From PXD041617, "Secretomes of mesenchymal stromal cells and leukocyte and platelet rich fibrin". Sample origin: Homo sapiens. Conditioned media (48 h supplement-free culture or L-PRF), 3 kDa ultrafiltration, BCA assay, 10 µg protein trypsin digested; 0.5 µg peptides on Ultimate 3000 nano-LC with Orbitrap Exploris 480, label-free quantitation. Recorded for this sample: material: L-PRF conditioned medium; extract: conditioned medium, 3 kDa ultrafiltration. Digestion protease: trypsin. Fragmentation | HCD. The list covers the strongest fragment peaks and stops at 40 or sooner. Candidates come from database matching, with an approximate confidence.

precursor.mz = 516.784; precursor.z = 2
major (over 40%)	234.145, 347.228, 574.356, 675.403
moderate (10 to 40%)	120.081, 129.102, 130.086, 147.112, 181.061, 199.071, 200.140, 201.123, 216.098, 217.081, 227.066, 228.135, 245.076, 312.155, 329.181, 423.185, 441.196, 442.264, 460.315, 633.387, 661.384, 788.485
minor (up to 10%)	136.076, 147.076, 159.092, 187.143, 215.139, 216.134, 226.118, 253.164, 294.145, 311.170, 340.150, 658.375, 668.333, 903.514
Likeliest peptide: EDITNILSK
How sure: 99%
Competing matches: none close
Elemental formula: C44H77N11O17
Calculated monoisotopic mass: 1031.5499 Da
Explained intensity: 77%
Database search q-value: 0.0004
Organism: Homo sapiens
Neutral mass: 1031.553 Da
Termini: one end was not made by the enzyme
Residues whose order the peaks leave open: none
Labelled peaks: 147.112: y1+ | 234.145: y2+ | 347.228: y3+ | 460.315: y4+ | 574.356: y5+ | 675.403: y6+ | 788.485: y7+ | 903.514: y8+ | 245.076: b2+ | 129.102: y1-H2O+ | 130.086: y1-NH3+ | 216.134: y2-H2O+ | 658.375: y6-NH3+ | 227.066: b2-H2O+ | 340.150: b3-H2O+ | 441.196: b4-H2O+ | 217.081: a2+ | 187.143: internal IT-CO | 200.140: internal NI-CO | 201.123: internal LS | 215.139: internal IT | 216.098: internal TN | 228.135: internal NI | 311.170: internal ITN-H2O | 329.181: internal ITN | 442.264: internal ITNI